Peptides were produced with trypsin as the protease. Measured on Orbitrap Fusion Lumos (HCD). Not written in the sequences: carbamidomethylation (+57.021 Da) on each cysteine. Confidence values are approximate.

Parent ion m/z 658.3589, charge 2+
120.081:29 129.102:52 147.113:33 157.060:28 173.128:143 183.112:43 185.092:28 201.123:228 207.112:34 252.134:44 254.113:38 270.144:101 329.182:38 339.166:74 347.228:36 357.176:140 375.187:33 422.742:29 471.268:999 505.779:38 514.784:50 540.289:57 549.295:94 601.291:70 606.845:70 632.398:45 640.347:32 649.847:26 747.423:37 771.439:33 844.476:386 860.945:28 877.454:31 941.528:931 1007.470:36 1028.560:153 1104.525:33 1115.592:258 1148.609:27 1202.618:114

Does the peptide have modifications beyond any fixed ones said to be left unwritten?
Modifications to report: none.

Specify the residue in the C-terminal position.
That is lysine (K).

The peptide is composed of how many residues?
Peptide length = 13 residues.

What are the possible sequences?
LSSSPPDATLSLK
Estimated probability: 99%

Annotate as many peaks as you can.
y1-H2O: 129.102
y1: 147.113
a2: 173.128
b2-H2O: 183.112
internal-SP: 185.092
b2: 201.123
b3-H2O: 270.144
y3: 347.228
b4-H2O: 357.176
b4: 375.187
y8^2: 422.742
y9^2: 471.268
y10-H2O^2: 505.779
y10^2: 514.784
y11-H2O^2: 549.295
y6: 632.398
prec-NH3^2: 649.847
y7: 747.423
y8: 844.476
y9: 941.528
y10: 1028.560
y11: 1115.592
y12: 1202.618

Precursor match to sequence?
The deviation from the calculated m/z of 658.3588 is +0.1 ppm.

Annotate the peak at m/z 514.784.
The m/z 514.784 peak is y10^2, meaning the last 10 residues (SPPDATLSLK), charge 2+.

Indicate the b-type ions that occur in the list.
b2 and b4.

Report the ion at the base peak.
mz=471.268; ion=y9^2; description=the last 9 residues (PPDATLSLK), charge 2+